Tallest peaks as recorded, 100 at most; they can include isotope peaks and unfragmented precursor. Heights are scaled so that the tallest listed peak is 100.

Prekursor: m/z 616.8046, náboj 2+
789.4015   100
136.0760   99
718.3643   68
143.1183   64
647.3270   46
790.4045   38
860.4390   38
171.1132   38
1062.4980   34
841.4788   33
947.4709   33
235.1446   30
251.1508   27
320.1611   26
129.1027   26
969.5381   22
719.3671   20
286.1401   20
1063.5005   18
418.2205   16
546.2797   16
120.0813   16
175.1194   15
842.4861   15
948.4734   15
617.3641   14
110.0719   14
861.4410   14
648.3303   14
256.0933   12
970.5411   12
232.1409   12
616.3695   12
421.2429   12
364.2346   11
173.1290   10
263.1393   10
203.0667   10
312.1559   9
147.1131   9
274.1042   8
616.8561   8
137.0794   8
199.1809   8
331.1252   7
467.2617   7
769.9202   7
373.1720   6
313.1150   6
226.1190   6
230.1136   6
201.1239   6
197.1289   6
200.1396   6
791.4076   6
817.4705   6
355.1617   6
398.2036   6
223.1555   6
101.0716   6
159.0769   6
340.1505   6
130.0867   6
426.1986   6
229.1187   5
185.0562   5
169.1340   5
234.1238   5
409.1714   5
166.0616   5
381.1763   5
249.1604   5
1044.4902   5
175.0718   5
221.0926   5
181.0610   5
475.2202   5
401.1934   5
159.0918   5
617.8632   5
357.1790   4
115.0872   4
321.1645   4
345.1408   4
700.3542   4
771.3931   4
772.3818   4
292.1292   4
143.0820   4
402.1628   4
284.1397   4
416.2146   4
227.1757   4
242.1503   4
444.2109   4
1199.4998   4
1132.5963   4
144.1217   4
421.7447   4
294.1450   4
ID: GLDSAAATQWGR (prob. 0.99)
Modified residues: none
Calculated mass: 1231.5945 Da
From protein: Inositol 1,4,5-trisphosphate receptor-interacting protein-like 2 (ITPRIPL2, Q3MIP1)
Taxon: Homo sapiens
Neutral mass: 1231.595 Da
Fragment matches:
175.1194  y1 +R
232.1409  y2 +G
418.2205  y3 +W
546.2797  y4 +Q
647.3270  y5 +T
718.3643  y6 +A
789.4015  y7 +A
860.4390  y8 +A
947.4709  y9 +S
1062.4980  y10 +D
171.1132  b2 +GL
286.1401  b3 +D
373.1720  b4 +S
444.2109  b5 +A
401.1934  y3-NH3
700.3542  y6-H2O
771.3931  y7-H2O
772.3818  y7-NH3
1044.4902  y10-H2O
355.1617  b4-H2O
426.1986  b5-H2O
143.1183  a2
416.2146  a5
115.0872  internal AA-CO
143.0820  internal AA
159.0769  internal SA
175.0718  internal DS-CO
185.0562  internal DS-H2O
201.1239  internal LD-CO
203.0667  internal DS
229.1187  internal LD
230.1136  internal TQ
256.0933  internal DSA-H2O
274.1042  internal DSA
345.1408  internal DSAA
101.0716  Imm-Q
159.0918  Imm-W
144.1217  a2 isotope
648.3303  y5 isotope
719.3671  y6 isotope
790.4045  y7 isotope
791.4076  y7 2nd isotope
861.4410  y8 isotope
948.4734  y9 isotope
1063.5005  y10 isotope
Another precursor seems to contribute: VYGAPQLQVEK, 2+, precursor 616.34. Ions: y1 147.1131, b2 263.1393, b3 320.1611, y5 616.3695, y7 841.4788, y9 969.5381, y10 1132.5963

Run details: The sample material stems from Homo sapiens. Recorded for this sample: material: bladder tissue; method: LC-MS/MS, Q Exactive HF. The digesting enzyme was trypsin. Precursors were fragmented using HCD.